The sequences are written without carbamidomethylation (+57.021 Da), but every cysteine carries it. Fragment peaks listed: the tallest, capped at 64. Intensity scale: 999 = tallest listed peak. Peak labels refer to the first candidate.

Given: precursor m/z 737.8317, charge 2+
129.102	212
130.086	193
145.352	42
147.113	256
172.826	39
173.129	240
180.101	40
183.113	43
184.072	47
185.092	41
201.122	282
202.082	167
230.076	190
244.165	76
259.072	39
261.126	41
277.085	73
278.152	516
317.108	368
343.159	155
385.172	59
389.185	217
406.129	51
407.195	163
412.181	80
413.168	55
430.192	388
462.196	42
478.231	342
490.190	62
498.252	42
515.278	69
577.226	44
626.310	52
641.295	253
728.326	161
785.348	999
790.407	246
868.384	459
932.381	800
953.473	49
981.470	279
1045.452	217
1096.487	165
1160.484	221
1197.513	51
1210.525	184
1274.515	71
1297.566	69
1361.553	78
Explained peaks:
y1 147.113
y2 278.152
y3 407.195
y4 478.231
y5 641.295
y6 728.326
y7 785.348
y8 932.381
y10 1160.484
y12 1361.553
b2 201.122
b4 430.192
b11 1197.513
y1-H2O 129.102
y1-NH3 130.086
y2-NH3 261.126
y3-H2O 389.185
y8-CH4SO 868.384
y9-CH4SO 981.470
y10-CH4SO 1096.487
y12-CH4SO 1297.566
b2-H2O 183.113
b4-H2O 412.181
b4-NH3 413.168
b6-CH4SO 626.310
a2 173.129
SN-H2O internal 184.072
SN internal 202.082
ND internal 230.076
SND internal 317.108
NDL internal 343.159
Putative peptide: LSNDLM[+15.9949]GSYAEMK
Confidence: 0.99
Competing matches: -
Elemental formula: C61H99N15O23S2; Calculated mass: 1473.6480 Da; Mass error: +0.6 ppm; Share of listed intensity explained: 84%; Bond coverage: 12 of 12; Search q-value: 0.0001; Observed mass: 1473.649 Da

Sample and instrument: Proteolysis was carried out with trypsin. Which instrument? Q Exactive Plus.